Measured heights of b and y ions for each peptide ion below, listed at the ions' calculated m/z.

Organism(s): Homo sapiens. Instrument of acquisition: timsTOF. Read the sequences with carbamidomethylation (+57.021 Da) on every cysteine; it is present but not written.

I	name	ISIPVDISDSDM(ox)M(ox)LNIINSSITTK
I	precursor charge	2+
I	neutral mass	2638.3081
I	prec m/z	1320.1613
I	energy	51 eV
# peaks
625.356 / 88 b6
750.399 / 39 y7
863.483 / 54 y8
940.499 / 32 b9
1090.610 / 67 y10
1142.558 / 100 b11
1203.694 / 33 y11
1497.765 / 30 y13
//

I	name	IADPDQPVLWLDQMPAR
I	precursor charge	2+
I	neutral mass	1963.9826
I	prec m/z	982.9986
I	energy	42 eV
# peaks
343.209 / 58 y3
474.249 / 39 y4
512.235 / 38 b5
602.308 / 29 y5
640.294 / 100 b6
717.335 / 26 y6
737.346 / 31 b7
830.419 / 43 y7
836.415 / 31 b8
949.499 / 74 b9
1016.498 / 49 y8
1129.582 / 59 y9
1135.578 / 26 b10
1228.651 / 53 y10
1248.662 / 40 b11
1325.703 / 35 y11
1363.689 / 38 b12
1453.762 / 23 y12
1491.748 / 50 b13
//

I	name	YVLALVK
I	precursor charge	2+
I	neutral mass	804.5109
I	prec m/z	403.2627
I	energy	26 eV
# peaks
246.181 / 18 y2
263.139 / 47 b2
359.265 / 71 y3
376.223 / 16 b3
430.302 / 11 y4
543.386 / 100 y5
642.455 / 45 y6
//

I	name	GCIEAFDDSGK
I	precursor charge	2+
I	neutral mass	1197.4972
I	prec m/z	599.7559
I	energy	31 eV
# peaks
218.059 / 15 b2
291.166 / 27 y3
331.143 / 19 b3
406.193 / 38 y4
460.186 / 18 b4
521.220 / 44 y5
531.223 / 20 b5
668.289 / 49 y6
678.292 / 20 b6
739.326 / 100 y7
868.368 / 60 y8
981.452 / 60 y9
//

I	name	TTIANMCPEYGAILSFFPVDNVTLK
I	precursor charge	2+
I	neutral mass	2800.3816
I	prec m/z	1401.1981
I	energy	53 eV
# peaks
387.224 / 50 b4
689.383 / 100 y6
788.451 / 40 y7
792.338 / 51 b7
885.504 / 88 y8
1018.433 / 34 b9
1181.497 / 33 b10
//

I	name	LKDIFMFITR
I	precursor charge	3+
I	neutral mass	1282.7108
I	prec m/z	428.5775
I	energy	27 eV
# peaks
242.186 / 61 b2
276.167 / 95 y2
357.213 / 61 b3
389.251 / 66 y3
464.260 / 82 y7(2+)
536.319 / 47 y4
617.366 / 48 b5
667.360 / 77 y5
748.406 / 100 b6
814.428 / 52 y6
//

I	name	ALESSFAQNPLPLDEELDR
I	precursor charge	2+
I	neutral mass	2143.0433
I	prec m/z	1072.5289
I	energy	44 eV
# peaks
403.230 / 74 y3
488.235 / 59 b5
635.304 / 32 b6
706.341 / 97 b7
776.342 / 100 y6
834.399 / 32 b8
986.479 / 91 y8
1099.563 / 57 y9
1158.579 / 50 b11
1196.616 / 46 y10
1310.659 / 23 y11
1438.717 / 78 y12
1509.754 / 50 y13
//